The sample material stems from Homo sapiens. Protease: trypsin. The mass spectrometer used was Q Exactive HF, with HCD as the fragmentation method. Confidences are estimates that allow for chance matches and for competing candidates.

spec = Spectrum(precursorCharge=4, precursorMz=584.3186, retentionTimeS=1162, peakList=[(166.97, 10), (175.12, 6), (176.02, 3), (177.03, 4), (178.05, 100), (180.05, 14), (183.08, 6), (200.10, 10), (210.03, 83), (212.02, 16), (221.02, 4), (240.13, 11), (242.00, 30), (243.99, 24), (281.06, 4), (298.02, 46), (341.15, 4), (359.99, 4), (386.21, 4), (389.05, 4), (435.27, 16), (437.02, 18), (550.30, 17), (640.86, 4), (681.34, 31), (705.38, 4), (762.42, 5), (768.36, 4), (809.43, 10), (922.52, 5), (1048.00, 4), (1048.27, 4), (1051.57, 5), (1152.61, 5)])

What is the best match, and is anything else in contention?
AQEKQVQLEKTELKMDFLR, probability 99%

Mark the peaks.
175.12: y(1), 183.08: b(2)-NH3, 200.10: b(2), 435.27: y(3), 550.30: y(4), 640.86: y(10)++, 681.34: y(5), 705.38: y(11)++, 809.43: y(6), 922.52: y(7), 1051.57: y(8), 1152.61: y(9)

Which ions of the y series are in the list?
y1, y3, y4, y5, y6, y7, y8, y9, y10 and y11.

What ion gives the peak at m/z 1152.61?
Ion: y(9). m/z: 1152.61. Corresponds to the last 9 residues (TELKMDFLR), charge 1+.

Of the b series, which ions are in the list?
b2.

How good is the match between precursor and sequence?
Theory gives m/z 584.3176; the error is then +1.7 ppm.